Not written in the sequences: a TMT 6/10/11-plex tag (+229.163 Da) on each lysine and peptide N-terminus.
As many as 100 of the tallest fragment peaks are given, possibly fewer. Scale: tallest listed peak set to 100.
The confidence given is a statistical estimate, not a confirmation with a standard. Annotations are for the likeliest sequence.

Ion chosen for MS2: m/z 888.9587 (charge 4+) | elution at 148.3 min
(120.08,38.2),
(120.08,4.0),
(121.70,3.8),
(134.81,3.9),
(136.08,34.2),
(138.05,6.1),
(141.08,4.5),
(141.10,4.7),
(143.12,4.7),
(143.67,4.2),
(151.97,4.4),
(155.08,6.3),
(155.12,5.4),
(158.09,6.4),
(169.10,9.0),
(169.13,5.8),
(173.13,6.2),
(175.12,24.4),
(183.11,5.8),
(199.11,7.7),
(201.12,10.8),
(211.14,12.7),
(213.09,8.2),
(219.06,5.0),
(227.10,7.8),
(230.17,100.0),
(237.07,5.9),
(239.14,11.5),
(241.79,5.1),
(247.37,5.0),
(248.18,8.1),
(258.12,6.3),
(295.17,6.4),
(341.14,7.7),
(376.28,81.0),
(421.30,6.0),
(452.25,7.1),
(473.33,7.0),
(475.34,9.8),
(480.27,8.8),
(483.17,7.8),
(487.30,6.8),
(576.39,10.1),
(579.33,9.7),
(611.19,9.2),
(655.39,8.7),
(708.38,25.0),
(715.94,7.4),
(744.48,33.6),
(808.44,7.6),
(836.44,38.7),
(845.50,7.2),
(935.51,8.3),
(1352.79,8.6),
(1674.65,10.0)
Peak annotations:
y(1)	376.28
y(2)	475.34
y(3)	576.39
y(5)	744.48
b(2)	480.27
b(3)	579.33
b(4)	708.38
b(5)	836.44
b(6)	935.51
int(PA-CO)	141.10
int(PA)	169.10
int(VT-CO)	173.13
int(VT-H2O)	183.11
int(VT)	201.12
int(DP)	213.09
imm(F)	120.08
imm(Y)	136.08
intact tag	230.17
Peptide: YSVEQVGVTVEFYGGELNGVSYSDPATVK, 0.90
Mods: only the fixed ones
Formula: C155[13C]8H248N34[15N]2O52
Error: -0.6 ppm
Intensity explained: 62%
Bonds covered: 9 of 28
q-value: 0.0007
Protein match: Photosystem II CP47 reaction center protein (psbB, P56777)
Species: Arabidopsis thaliana
Order not shown by the fragments: Y1-S2, G7-D24, P25-A26

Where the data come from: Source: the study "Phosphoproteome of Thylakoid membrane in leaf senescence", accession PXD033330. The sample is from Arabidopsis thaliana. The sample: material: leaf thylakoid membrane; extract: phosphopeptides (Fe3+-NTA IMAC enrichment); fraction: 03. The proteins had been digested by trypsin. Acquired on Q Exactive.